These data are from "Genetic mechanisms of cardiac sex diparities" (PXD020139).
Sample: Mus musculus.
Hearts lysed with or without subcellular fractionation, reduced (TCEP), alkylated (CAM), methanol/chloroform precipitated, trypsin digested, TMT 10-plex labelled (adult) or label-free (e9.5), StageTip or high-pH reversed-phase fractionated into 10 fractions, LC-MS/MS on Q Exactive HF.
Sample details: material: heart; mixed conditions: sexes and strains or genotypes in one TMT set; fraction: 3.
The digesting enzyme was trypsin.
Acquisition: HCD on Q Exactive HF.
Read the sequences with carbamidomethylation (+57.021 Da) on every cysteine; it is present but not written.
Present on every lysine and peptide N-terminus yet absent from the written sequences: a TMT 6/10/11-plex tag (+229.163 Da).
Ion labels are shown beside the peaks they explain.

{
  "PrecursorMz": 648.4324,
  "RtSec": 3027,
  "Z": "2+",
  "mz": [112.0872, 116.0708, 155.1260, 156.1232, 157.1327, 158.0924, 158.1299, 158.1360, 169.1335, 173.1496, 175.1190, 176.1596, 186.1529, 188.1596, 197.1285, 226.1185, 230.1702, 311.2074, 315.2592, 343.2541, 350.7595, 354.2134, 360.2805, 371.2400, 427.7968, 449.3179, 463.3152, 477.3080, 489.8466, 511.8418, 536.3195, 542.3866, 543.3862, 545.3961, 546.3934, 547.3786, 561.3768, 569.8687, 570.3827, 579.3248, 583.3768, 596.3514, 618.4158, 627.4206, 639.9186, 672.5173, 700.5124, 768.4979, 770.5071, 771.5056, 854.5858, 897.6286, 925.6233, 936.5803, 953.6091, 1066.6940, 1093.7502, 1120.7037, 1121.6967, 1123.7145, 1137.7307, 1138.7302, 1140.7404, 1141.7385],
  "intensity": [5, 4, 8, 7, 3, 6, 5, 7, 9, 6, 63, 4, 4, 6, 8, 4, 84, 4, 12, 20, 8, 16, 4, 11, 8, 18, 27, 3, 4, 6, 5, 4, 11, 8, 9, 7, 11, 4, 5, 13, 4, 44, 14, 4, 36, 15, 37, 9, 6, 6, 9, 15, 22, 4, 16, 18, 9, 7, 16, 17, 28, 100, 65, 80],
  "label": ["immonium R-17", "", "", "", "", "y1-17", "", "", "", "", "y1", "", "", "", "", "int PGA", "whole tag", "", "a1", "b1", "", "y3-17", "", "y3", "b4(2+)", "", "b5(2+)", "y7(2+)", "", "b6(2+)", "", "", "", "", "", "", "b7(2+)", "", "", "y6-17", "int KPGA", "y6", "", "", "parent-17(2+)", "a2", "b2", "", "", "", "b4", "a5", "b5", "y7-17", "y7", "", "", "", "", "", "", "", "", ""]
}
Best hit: LKPGAPVR
Certainty: 0.99
Close rivals: nothing close
PTMs: only the fixed ones
Theoretical neutral mass: 1294.8491 Da
Precursor error: +0.9 ppm
Backbone bonds with an ion: 6 of 7
Taxon: Mus musculus